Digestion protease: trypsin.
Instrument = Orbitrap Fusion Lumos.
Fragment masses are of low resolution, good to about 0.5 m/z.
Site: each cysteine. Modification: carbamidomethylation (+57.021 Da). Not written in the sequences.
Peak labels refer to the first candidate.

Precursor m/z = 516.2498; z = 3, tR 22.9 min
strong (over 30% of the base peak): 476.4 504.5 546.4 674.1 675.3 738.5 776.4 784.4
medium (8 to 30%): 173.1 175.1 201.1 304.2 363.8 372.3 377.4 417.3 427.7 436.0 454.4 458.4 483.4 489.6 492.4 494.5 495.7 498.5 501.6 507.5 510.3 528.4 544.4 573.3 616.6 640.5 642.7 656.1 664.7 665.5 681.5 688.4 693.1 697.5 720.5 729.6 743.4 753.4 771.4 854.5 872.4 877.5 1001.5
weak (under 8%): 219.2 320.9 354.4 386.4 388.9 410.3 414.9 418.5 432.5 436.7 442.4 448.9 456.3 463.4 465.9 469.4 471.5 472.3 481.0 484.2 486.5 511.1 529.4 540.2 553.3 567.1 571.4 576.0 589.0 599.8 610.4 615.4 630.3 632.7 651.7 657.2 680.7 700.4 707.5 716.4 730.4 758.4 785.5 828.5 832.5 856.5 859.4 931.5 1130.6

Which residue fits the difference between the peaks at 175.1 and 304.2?
The gap equals 129.1 and corresponds to glutamate (E), which has a residue mass of 129.0.

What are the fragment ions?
{"y1 +R": 175.1, "y2 +E": 304.2, "y3 +I": 417.3, "y4 +E": 546.4, "y5 +E": 675.3, "y6 +T": 776.4, "y6²⁺": 388.9, "y7 +T": 877.5, "y10²⁺ +RTP": 616.6, "y11²⁺ +D": 674.1, "y12²⁺ +E": 738.5, "b2 +AE": 201.1, "b4 +DR": 472.3, "b5 +T": 573.3, "b7 +PT": 771.4, "b7²⁺": 386.4, "b8 +T": 872.4, "b9 +E": 1001.5, "b9²⁺": 501.6, "b10 +E": 1130.6, "y6-H2O": 758.4, "y7-H2O": 859.4, "b7-H2O": 753.4, "b7-H2O²⁺": 377.4, "b8-H2O": 854.5, "b9-H2O²⁺": 492.4, "a2": 173.1, "precursor-H2O³⁺": 510.3}

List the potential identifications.
AEDRTPTTEEIER, probability 0.99

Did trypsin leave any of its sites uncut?
1 left uncut: after R4.

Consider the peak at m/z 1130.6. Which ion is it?
m/z 1130.6 is due to b10, that is, the first 10 residues (AEDRTPTTEE), charge 1+.

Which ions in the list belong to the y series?
y1, y2, y3, y4, y5, y6, y7, y10, y11 and y12.

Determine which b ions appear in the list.
b2, b4, b5, b7, b8, b9 and b10.